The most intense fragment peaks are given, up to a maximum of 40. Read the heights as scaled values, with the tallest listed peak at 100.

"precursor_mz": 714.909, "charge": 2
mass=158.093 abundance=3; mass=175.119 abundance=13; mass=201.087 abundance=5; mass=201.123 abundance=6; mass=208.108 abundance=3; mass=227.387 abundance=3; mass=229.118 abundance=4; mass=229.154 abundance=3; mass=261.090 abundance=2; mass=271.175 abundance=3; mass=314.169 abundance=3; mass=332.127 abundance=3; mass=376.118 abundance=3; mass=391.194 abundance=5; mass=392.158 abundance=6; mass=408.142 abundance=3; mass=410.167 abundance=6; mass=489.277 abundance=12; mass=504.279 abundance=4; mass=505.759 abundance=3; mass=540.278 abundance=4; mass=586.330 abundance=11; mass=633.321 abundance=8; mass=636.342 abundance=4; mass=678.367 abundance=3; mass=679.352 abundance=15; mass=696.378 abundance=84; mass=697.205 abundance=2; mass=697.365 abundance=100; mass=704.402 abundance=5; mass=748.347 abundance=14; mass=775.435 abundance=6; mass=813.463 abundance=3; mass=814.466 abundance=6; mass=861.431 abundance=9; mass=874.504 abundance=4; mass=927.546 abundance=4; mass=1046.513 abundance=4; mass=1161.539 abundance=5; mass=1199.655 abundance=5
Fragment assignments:
- b2, 201.09
- b3, 314.17
- y6, 704.40
- y7, 775.44
- y8, 874.50
Candidate peptides:
1. EAILQVAPAIFEK | 0.80
2. QRRNLGILSESR | 0.05
The fragments do not clearly separate these candidates.
Measured neutral mass: 1427.803 Da

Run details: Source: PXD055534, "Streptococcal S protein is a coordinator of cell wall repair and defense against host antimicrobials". The origin of the sample is Streptococcus pneumoniae D39. The study examines how the conserved streptococcal S protein (Ess) coordinates cell wall repair and modification in Streptococcus pneumoniae. Proteins interacting with the S protein were identified by GFP-Trap pull-down of a GFP-Ess fusion strain compared with a strain expressing GFP alone as a negative control, followed by LC-MS/MS. The sample: strain: D39; material: cell lysate; medium: C+Y medium; time: exponential phase (OD600 0.2); extract: GFP-Trap pull-down. Proteins were cut into peptides with trypsin. MS used: Orbitrap Exploris 480.